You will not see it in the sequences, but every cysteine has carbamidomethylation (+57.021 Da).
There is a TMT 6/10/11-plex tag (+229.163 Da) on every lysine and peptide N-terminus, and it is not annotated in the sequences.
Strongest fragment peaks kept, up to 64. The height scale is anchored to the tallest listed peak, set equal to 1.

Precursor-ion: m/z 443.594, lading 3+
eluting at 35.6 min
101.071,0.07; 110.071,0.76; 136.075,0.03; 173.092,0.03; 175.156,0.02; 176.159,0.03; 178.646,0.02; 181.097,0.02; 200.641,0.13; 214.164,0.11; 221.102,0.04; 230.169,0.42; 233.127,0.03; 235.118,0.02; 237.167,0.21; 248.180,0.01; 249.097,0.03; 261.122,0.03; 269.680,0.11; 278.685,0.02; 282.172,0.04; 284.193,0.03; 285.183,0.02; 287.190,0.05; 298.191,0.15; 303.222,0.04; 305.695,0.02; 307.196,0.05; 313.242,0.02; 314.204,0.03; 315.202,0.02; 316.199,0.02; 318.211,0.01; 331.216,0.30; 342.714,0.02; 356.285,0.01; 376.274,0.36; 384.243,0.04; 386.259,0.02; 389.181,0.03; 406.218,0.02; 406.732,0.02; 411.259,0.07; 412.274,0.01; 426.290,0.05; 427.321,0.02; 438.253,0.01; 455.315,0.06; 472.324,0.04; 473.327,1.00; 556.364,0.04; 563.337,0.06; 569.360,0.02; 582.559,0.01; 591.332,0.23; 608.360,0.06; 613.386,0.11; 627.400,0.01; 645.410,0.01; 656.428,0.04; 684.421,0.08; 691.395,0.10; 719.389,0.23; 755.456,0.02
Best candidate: TPYQHPK
How sure: 99%
Molecular formula: C56[13C]8H99N13[15N]2O15
Theoretical neutral mass: 1327.7654 Da
Bonds covered: 5 of 6
Source protein: Interferon gamma inducible protein 47 (Ifi47, Q99M59)
Protein positions: 117-123
Species: Mus musculus
Peak labels: y1 at 376.274 | y2 at 473.327 | y2 2+ at 237.167 | y3 2+ at 305.695 | b1 at 331.216 | b3 at 591.332 | b4 at 719.389 | y2-H2O at 455.315 | a1 at 303.222 | a3 at 563.337 | a4 at 691.395 | int. PY-CO at 233.127 | int. HP at 235.118 | int. PY at 261.122 | int. PYQ at 389.181 | imm Q at 101.071 | imm H at 110.071 | imm Y at 136.075 | whole tag at 230.169

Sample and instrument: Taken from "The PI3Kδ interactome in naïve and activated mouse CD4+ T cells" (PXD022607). Species: Mus musculus. Sample conditions: material: CD4+ T cell blasts; extract: streptavidin affinity purification; mixed: p110δ-AviTag vs control pull-down, unstimulated vs TCR-stimulated. enzyme=trypsin. Mass spectrometer Q Exactive Plus, fragmentation HCD.